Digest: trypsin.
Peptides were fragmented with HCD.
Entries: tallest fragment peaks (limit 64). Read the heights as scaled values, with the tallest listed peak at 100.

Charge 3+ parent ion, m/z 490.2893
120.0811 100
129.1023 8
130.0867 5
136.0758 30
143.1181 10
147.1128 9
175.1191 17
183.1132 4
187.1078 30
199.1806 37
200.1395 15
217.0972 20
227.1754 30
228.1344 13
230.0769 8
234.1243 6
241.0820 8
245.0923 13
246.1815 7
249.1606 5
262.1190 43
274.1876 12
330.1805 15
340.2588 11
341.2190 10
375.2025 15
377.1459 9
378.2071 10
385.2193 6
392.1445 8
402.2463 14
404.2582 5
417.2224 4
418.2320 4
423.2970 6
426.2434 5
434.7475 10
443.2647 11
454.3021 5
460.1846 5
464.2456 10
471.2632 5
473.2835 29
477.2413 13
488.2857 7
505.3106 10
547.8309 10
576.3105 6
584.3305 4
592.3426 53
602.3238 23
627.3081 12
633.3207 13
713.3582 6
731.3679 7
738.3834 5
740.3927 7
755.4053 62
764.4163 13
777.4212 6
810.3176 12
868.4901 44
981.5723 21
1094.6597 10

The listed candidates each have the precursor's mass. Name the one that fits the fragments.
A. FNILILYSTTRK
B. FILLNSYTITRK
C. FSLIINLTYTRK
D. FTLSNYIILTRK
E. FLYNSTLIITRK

Answer: A
Looking at matched b and y ions, we get 14 for A, 4 for B, 2 for C, 2 for D and 2 for E.

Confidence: almost certain
Labelled peaks: 120.08 = immonium F; 129.10 = y1-H2O; 130.09 = y1-NH3; 136.08 = immonium Y; 147.11 = y1; 199.18 = int IL-CO; 200.14 = int NI-CO; 227.18 = int IL; 228.13 = int NI; 234.12 = a2; 245.09 = b2-NH3; 262.12 = b2; 340.26 = int ILI; 341.22 = int NIL; 375.20 = b3; 378.21 = y6^2+; 404.26 = y3; 434.75 = y7^2+; 454.30 = int NILI; 471.26 = b4-NH3; 488.29 = b4; 505.31 = y4; 547.83 = y9^2+; 592.34 = y5; 738.38 = y6-NH3; 755.41 = y6; 868.49 = y7; 981.57 = y8; 1094.66 = y9